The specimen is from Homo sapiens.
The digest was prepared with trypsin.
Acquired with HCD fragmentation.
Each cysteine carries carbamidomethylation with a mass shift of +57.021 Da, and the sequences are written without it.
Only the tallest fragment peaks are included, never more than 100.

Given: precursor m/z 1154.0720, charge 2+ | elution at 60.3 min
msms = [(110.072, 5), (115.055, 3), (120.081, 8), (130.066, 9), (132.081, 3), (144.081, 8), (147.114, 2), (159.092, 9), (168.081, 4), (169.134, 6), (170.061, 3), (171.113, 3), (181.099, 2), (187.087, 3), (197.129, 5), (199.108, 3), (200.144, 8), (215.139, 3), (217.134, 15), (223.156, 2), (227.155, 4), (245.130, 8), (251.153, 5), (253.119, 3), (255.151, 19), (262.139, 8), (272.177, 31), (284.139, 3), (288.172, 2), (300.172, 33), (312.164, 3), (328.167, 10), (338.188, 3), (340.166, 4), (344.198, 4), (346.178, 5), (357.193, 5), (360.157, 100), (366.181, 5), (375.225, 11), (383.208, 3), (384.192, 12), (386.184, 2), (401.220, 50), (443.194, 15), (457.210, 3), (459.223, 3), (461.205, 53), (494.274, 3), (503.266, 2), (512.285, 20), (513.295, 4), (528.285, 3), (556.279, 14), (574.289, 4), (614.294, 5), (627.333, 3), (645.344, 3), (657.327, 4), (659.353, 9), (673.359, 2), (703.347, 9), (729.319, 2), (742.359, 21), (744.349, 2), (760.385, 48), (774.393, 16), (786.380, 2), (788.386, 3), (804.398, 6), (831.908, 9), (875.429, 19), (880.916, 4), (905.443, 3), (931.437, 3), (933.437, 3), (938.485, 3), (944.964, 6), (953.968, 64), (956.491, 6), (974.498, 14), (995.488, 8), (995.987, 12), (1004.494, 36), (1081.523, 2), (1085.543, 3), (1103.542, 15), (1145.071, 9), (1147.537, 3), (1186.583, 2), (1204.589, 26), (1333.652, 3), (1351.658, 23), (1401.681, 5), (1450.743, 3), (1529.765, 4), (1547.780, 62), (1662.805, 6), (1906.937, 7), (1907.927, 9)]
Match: WLTPFDPVFTEVDTFHLDK
Posterior probability: 99%
Alternative assignments: none
Monoisotopic mass: 2306.1259 Da; Explained intensity: 76%; Bonds covered: 13 of 18; Protein match: Protein Z-dependent protease inhibitor (SERPINA10, Q9UK55); Protein positions: 242-260; Observed mass: 2306.129 Da; Order not shown by the fragments: W1-L2, P7-V8, F9-E11, D13-T14
Peaks accounted for:
110.072: immonium H
120.081: immonium F
147.114: y1
159.092: immonium W
169.134: internal PV-CO
171.113: internal TP-CO
181.099: internal TP-H2O
197.129: internal PV
199.108: internal TP
215.139: internal LT
217.134: internal PF-CO
223.156: internal HL-CO
245.130: internal PF
251.153: internal HL
262.139: y2
272.177: a2
300.172: b2
328.167: internal TPF-H2O
344.198: internal PVF
346.178: internal TPF
360.157: internal PFD
366.181: internal HLD
375.225: y3
383.208: b3-H2O
386.184: internal TFH
401.220: b3
457.210: internal PFDP
459.223: internal FDPV
461.205: internal TPFD
494.274: y4-H2O
512.285: y4
556.279: internal PFDPV
574.289: internal PVFTE
627.333: b5-H2O
645.344: b5
659.353: y5
673.359: internal PVFTEV
703.347: internal PFDPVF
742.359: b6-H2O
774.393: y13²⁺
831.908: y14²⁺
875.429: y7
905.443: y15²⁺
938.485: b8-H2O
944.964: y16-H2O²⁺
953.968: y16²⁺
956.491: b8
974.498: y8
995.488: y17-H2O²⁺
995.987: y17-NH3²⁺
1004.494: y17²⁺
1085.543: b9-H2O
1145.071: p-H2O²⁺
1333.652: b11
1351.658: y11
1529.765: y13-H2O
1547.780: y13
1662.805: y14
1906.937: y16
1907.927: y16 iso1